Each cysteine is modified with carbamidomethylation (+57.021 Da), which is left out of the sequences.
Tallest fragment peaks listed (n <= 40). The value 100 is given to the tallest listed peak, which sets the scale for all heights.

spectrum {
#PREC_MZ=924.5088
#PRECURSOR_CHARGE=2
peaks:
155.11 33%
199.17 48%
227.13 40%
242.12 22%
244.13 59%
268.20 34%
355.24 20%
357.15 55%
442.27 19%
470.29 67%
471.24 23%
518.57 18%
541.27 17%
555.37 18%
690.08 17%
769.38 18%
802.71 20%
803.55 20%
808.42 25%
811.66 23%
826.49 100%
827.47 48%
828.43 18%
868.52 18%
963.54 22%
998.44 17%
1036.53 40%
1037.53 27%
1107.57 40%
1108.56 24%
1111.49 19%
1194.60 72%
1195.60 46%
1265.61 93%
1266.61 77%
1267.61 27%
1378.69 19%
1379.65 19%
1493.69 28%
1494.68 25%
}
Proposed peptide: ILQDIASGSHPFSQVLK[Label:13C(6)15N(2)]
Confidence in the match: 99%
Modified residues: a heavy SILAC label on K17 | Calculated mass: 1847.0032 Da | Share of listed intensity explained: 66% | Protein match: NADH-ubiquinone oxidoreductase 75 kDa subunit, mitochondrial (NDUFS1, P28331) | Taxon: Homo sapiens | Stretches of unproven order: G8-S9, P11-V15
Explained peaks: {"155.11": "y1", "268.20": "y2", "826.49": "y7", "963.54": "y8", "1107.57": "y10", "1194.60": "y11", "1265.61": "y12", "1378.69": "y13", "690.08": "y13(2+)", "1493.69": "y14", "811.66": "y15(2+)", "227.13": "b2", "355.24": "b3", "470.29": "b4", "808.42": "y7-H2O", "199.17": "a2", "442.27": "a4", "555.37": "a5", "471.24": "b4 13C", "827.47": "y7 13C", "1108.56": "y10 13C", "1195.60": "y11 13C", "1379.65": "y13 13C", "1494.68": "y14 13C"}

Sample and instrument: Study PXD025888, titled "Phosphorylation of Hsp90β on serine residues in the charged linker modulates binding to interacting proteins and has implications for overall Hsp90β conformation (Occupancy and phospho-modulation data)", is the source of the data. Sampled organism(s): Homo sapiens. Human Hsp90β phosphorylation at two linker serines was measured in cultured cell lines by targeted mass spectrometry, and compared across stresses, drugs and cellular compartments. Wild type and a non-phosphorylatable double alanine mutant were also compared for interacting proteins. Measured on Orbitrap Fusion. Low-resolution MS/MS; allow 0.5 m/z on fragment masses.